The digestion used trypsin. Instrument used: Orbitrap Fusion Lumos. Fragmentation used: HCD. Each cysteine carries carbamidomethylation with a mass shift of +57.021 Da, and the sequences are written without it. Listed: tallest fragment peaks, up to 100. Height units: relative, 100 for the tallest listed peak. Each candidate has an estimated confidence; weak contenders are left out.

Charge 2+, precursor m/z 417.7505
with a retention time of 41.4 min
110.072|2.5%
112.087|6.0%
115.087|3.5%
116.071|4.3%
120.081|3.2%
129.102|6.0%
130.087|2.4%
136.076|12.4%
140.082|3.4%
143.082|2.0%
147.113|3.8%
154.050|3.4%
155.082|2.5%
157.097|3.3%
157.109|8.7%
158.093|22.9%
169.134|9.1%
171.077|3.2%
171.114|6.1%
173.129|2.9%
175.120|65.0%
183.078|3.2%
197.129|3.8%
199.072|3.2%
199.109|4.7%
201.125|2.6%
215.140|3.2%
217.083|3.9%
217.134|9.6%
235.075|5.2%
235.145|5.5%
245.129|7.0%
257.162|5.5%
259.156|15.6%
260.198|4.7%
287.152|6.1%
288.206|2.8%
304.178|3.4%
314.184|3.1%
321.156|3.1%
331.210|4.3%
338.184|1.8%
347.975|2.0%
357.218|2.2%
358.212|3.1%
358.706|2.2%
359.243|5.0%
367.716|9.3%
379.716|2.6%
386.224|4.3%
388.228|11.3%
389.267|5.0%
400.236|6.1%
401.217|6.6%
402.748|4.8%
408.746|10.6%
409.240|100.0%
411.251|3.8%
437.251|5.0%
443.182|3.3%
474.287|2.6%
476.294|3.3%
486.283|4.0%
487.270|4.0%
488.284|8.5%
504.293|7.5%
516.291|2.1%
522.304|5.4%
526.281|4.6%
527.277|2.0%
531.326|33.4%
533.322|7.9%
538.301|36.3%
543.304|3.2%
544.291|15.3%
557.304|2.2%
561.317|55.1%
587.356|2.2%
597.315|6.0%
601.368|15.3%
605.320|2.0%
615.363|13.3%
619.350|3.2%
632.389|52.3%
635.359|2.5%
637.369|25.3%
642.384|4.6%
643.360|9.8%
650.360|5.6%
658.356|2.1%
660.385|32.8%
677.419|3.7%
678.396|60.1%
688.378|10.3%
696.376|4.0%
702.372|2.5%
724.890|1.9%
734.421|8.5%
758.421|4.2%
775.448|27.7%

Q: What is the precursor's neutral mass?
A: A neutral mass of 833.486 Da follows from (m/z − 1.00728) × 2.

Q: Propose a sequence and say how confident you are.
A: RFLSGVR (secure, 98%)

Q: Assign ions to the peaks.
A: 112.087 immonium R-NH3; 120.081 immonium F; 129.102 internal GV-CO; 157.097 internal GV; 157.109 y1-H2O; 158.093 y1-NH3; 173.129 internal LS-CO; 175.120 y1; 201.125 internal LS; 257.162 y2-NH3; 287.152 b2-NH3; 304.178 b2; 314.184 y3-NH3; 331.210 y3; 357.218 internal LSGV; 389.267 a3; 400.236 b3-NH3; 401.217 y4-NH3; 408.746 precursor-H2O 2+; 409.240 precursor-NH3 2+; 486.283 b4-H2O; 487.270 b4-NH3; 504.293 b4; 531.326 y5; 533.322 a5; 543.304 b5-H2O; 544.291 b5-NH3; 561.317 b5; 632.389 a6; 643.360 b6-NH3; 660.385 b6; 678.396 y6

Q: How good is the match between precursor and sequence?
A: From the calculated m/z, 417.7509, an error of -0.9 ppm follows.